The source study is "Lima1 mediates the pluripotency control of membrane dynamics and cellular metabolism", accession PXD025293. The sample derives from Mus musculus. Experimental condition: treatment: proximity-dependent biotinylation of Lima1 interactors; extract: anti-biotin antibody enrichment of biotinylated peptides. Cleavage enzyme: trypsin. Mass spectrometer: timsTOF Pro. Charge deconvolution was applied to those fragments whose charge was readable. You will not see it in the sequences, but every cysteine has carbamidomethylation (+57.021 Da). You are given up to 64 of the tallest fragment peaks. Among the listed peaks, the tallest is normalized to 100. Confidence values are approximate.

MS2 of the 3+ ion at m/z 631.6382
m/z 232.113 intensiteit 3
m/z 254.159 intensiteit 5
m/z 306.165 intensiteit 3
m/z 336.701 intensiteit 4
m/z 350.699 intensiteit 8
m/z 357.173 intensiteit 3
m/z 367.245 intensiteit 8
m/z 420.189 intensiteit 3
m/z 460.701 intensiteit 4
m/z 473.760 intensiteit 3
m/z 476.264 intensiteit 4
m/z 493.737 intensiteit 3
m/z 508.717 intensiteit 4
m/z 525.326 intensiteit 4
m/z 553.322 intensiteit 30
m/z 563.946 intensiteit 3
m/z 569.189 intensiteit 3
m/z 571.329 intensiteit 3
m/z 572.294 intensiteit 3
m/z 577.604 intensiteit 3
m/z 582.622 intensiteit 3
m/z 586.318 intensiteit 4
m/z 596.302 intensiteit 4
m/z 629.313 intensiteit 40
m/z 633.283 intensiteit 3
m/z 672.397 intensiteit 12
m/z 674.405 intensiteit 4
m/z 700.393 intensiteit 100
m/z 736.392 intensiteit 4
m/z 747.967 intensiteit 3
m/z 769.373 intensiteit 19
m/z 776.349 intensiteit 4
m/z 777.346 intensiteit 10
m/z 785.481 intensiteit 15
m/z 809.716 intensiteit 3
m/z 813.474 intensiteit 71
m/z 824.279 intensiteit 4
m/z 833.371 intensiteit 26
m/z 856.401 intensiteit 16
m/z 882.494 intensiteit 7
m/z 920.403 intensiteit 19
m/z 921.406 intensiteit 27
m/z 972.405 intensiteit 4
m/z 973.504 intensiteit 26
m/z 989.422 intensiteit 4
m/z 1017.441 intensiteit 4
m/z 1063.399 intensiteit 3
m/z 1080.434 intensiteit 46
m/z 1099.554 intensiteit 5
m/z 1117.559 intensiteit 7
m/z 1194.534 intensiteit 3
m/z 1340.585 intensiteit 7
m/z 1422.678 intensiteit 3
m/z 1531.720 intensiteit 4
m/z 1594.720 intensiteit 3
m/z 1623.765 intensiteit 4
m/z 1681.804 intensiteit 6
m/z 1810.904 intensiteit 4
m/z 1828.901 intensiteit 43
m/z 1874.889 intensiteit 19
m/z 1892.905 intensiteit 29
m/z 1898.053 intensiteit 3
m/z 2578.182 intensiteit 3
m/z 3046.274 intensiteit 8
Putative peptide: RPLWFICSGM[+15.9949]GT[-18.0106]QWR
Assignment confidence: 0.80
Precursor neutral mass: 1891.893 Da
Ion assignments: 572.294 = y4, 629.313 = y5 +G, 776.349 = y6 +M[+15.9949], 833.371 = y7 +G, 920.403 = y8 +S, 460.701 = y8²⁺, 1080.434 = y9 +C, 1340.585 = y11 +FI, 254.159 = b2 +RP, 367.245 = b3 +L, 553.322 = b4 +W, 700.393 = b5 +F, 350.699 = b5²⁺, 813.474 = b6 +I, 973.504 = b7 +C, 1117.559 = b9 +SG, 769.373 = y7-CH4SO, 856.401 = y8-CH4SO, 1063.399 = y9-NH3, 1099.554 = b9-H2O, 525.326 = a4, 672.397 = a5, 785.481 = a6, 1892.905 = precursor